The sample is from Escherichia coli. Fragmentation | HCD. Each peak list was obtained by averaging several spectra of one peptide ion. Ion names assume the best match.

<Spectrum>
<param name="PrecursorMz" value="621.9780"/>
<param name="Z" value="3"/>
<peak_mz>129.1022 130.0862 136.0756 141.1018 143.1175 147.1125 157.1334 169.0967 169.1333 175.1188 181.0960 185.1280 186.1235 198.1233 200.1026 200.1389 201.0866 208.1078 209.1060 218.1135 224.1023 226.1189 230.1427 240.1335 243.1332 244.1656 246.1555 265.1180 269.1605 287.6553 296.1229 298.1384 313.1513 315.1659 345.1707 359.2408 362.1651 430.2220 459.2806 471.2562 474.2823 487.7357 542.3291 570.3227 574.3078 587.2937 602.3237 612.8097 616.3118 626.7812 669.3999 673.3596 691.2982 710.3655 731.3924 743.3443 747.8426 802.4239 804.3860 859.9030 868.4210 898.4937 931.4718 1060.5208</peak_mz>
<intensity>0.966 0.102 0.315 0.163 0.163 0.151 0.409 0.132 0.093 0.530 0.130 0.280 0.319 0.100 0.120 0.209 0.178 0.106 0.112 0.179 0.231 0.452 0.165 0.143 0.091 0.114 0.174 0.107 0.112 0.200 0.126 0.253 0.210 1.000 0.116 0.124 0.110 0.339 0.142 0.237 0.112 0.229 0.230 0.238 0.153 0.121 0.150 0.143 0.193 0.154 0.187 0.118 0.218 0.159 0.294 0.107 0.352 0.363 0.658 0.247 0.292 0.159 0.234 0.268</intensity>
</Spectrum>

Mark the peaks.
immonium Y (136.0756), y1+ (175.1188), y3++ (230.1427), b2-NH3+ (240.1335), y4++ (287.6553), y5++ (345.1707), y7++ (430.2220), y3+ (459.2806), y8++ (487.7357), y4+ (574.3078), y10++ (626.7812), y11++ (691.2982), y6-NH3+ (743.3443), y12++ (747.8426), y13++ (804.3860), y14-NH3++ (859.9030), y14++ (868.4210)

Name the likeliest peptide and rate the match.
{"KQLLEYDDVAN[Deamidated]DQRR": 0.99}

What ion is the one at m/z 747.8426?
m/z: 747.8426 | Ion: y12++ | Description: the last 12 residues (LEYDDVANDQRR), charge 2+

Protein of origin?
Protein translocase subunit SecA (secA, P10408), residues 643 to 657.

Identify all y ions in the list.
y1, y3, y4, y5, y7, y8, y10, y11, y12, y13 and y14.